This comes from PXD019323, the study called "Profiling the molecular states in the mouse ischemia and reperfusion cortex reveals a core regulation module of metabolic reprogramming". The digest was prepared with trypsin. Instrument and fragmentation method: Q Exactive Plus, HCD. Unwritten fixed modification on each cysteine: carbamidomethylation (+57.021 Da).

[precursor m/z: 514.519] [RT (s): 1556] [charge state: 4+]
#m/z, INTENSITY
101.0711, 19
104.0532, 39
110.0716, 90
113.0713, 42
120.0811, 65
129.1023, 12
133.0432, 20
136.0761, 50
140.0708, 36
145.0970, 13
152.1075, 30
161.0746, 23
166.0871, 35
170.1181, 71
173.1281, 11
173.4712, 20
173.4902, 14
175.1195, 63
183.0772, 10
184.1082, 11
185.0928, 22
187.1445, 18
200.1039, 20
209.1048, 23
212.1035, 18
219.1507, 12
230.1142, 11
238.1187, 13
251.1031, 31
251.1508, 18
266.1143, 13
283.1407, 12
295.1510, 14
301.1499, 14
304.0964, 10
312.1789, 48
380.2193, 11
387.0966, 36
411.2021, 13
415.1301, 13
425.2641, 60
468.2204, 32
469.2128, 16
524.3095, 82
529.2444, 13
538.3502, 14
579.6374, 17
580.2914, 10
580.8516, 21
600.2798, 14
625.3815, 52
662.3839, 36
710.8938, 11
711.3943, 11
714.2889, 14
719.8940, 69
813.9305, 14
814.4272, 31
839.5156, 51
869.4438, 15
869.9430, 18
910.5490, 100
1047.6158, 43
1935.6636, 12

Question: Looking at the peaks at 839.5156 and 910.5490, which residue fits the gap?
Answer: The spacing of 71.0334 matches alanine (A), whose residue mass is 71.0371.

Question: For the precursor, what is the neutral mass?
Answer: M = (m/z − 1.00728) × 4 = 2054.047 Da.

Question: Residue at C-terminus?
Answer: R, that is, arginine.

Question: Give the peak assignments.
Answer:
910.5490: y7
110.0716: imm. H
524.3095: y8++
719.8940: y11++
175.1195: y1
425.2641: y3
625.3815: y5
839.5156: y6
136.0761: imm. Y
312.1789: y2
1047.6158: y8
104.0532: imm. M
662.3839: y10++
468.2204: b5-H2O
209.1048: internal HA
580.8516: y9++
200.1039: internal AQ
101.0711: a1
251.1508: internal LH
212.1035: b2-H2O
869.9430: y14-NH3++ isotope
469.2128: b5-NH3
869.4438: y14-NH3++
538.3502: y4
714.2889: b7-H2O
295.1510: y2-NH3
301.1499: b3
813.9305: y13++
529.2444: internal DYLH
411.2021: b4-H2O
283.1407: b3-H2O
711.3943: y11-NH3++
710.8938: y11-H2O++
230.1142: b2
304.0964: internal GMD

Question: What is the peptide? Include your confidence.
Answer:
  QTAQGMDYLHAK[+86.0368]SIIHR (prob. 0.90)

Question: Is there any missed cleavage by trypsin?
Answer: Zero missed sites.